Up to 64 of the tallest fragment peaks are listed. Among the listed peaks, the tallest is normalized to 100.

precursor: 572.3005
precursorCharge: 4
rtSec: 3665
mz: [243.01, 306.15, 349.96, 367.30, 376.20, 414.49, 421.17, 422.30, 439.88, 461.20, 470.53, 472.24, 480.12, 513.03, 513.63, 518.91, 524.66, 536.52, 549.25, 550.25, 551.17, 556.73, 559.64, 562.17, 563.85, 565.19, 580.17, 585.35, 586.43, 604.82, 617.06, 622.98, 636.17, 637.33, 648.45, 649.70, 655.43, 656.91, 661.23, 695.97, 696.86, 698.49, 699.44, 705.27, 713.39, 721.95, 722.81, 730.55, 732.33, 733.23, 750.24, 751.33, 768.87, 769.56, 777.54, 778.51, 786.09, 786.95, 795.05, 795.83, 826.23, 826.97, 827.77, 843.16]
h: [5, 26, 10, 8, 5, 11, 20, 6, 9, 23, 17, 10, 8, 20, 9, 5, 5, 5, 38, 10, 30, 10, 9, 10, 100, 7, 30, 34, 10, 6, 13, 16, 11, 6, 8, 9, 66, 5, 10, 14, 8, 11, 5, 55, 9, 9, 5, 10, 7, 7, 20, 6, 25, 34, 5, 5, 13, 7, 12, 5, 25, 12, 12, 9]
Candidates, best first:
1. (tmt)-EILLEMIHSIQNSQDMR (confidence 99%)
Explained intensity: 40% | Bonds covered: 12 of 16 | Source protein: BAG family molecular chaperone regulator 2 (BAG2, O95816) | Protein's organism: Homo sapiens | Neutral mass: 2285.173 Da | Order taken from the database: E1-I2, M6-H8, M16-R17
Explained peaks: 306.15 (y2), 421.17 (y3), 422.30 (y3+i), 439.88 (y7²⁺), 472.24 (b2), 549.25 (y4), 550.25 (y4+i), 585.35 (b3), 586.43 (b3+i), 604.82 (b8²⁺), 636.17 (y5), 637.33 (y5+i), 648.45 (b9²⁺), 695.97 (b10-H2O²⁺), 698.49 (b4), 699.44 (b4+i), 705.27 (b10²⁺), 730.55 (y12²⁺), 732.33 (y6-H2O), 750.24 (y6), 751.33 (y6+i), 768.87 (b11²⁺), 795.05 (y13²⁺), 826.23 (b12²⁺)

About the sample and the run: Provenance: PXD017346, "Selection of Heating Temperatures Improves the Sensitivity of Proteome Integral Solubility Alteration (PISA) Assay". Sample organism: Homo sapiens. Protein cleavage by trypsin. Measured on Orbitrap Fusion (CID). Fragment masses are of low resolution, good to about 0.5 m/z.